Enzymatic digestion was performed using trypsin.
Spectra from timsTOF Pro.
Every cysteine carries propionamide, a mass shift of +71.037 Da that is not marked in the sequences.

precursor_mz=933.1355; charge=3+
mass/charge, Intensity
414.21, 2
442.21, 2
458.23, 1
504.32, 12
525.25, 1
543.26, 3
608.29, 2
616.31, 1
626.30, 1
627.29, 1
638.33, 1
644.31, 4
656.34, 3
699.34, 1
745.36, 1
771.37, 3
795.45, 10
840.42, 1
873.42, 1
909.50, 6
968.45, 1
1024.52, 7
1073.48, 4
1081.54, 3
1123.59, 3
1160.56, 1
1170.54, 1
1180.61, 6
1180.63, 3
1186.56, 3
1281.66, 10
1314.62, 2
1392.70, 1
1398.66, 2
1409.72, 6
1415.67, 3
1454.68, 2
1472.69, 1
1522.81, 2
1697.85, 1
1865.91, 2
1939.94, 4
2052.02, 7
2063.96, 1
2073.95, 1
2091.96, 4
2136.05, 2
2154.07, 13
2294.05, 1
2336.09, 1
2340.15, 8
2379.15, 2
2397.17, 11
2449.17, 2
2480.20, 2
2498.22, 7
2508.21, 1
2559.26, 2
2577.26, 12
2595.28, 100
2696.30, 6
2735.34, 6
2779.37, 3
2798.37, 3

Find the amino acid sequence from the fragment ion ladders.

Precursor: m/z 933.1355; charge: 3+; neutral mass: 2796.385 Da.

The y-ion series, read from the C-terminus, with a start of 19.018 (water plus a proton):
y(n) 504.32: +485.30 = an unassigned stretch
y(n) 795.45: +291.13 = a gap consistent with Q + Y
y(n) 909.50: +114.05 = N
y(n) 1024.52: +115.02 = D
y(n) 1123.59: +99.07 = V
y(n) 1180.61: +57.02 = G
y(n) 1281.66: +101.05 = T
y(n) 1409.72: +128.06 = Q
y(n) 1522.81: +113.09 = L/I
y(n) 1939.94: +417.13 = an unassigned stretch
y(n) 2154.07: +214.13 = a gap consistent with L/I + T
y(n) 2340.15: +186.08 = W
y(n) 2397.17: +57.02 = G
y(n) 2498.22: +101.05 = T
y(n) 2595.28: +97.06 = P
Going from the last y ion to the whole peptide (MH+): 202.11 = a mass that would fit T + T

b ladder, starting at 1.007 for a proton, read from the N-terminus:
b(n) 458.23: +457.22 = an unassigned stretch
b(n) 644.31: +186.08 = W
b(n) 745.36: +101.05 = T
b(n) 2294.05: +1548.69 = an unassigned stretch
Taking water and the last b ion from MH+ leaves 485.33 = an unassigned stretch

Joining the ladders at b 745.36 and y 1939.94: 113.10 = L/I

From these steps alone: [202.11]PTGWTL[417.13]LQTGVDN[291.13][485.30]. Read L as L or I.

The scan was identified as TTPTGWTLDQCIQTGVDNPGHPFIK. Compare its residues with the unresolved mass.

Gap 202.11 -> TT (202.095)
Gap 417.13 -> DQC[+71.0371] (417.132)
Gap 291.13 -> PGH (291.133)
Gap 485.30 -> PFIK (485.300)
The peptide's calculated mass is 2796.354 Da.

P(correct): 99%
Annotation: 442.21 [int(PTGW)], 458.23 [b5], 504.32 [y4], 543.26 [int(PTGWT)], 616.31 [a6], 626.30 [b6-18], 644.31 [b6], 656.34 [int(PTGWTL)], 745.36 [b7], 795.45 [y7], 840.42 [b8-18], 909.50 [y8], 1024.52 [y9], 1123.59 [y10], 1180.61 [y11], 1281.66 [y12], 1392.70 [y13-17], 1409.72 [y13], 1522.81 [y14], 1939.94 [y17], 2136.05 [y19-18], 2154.07 [y19], 2294.05 [b21], 2340.15 [y20], 2379.15 [y21-18], 2397.17 [y21], 2480.20 [y22-18], 2498.22 [y22], 2577.26 [y23-18], 2595.28 [y23], 2696.30 [y24]